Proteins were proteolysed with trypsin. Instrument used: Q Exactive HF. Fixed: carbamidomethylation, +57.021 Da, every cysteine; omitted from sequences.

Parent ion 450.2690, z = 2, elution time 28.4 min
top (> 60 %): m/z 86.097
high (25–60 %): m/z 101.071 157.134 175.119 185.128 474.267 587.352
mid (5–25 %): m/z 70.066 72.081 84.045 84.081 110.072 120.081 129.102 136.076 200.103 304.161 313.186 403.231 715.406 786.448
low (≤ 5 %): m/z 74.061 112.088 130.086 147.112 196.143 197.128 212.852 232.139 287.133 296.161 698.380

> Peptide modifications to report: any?
None.

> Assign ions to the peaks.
{"y1": 175.119, "y2": 304.161, "y3": 403.231, "y4": 474.267, "y5": 587.352, "y6": 715.406, "y7": 786.448, "b2": 185.128, "b3": 313.186, "y2-17": 287.133, "y6-17": 698.380, "b3-17": 296.161, "a2": 157.134, "internal-AQ": 200.103, "V immonium": 72.081, "E-18 immonium": 84.045, "L/I immonium": 86.097, "Q immonium": 101.071, "R-17 immonium": 112.088}

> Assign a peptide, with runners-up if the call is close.
1. LAQLAVER - confident

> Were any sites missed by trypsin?
None.

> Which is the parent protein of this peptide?
NH(3)-dependent NAD(+) synthetase (nadE, A0AAJ6APX8, Microbacterium maritypicum), residues 58 to 65.

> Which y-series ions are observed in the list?
y1, y2, y3, y4, y5, y6 and y7.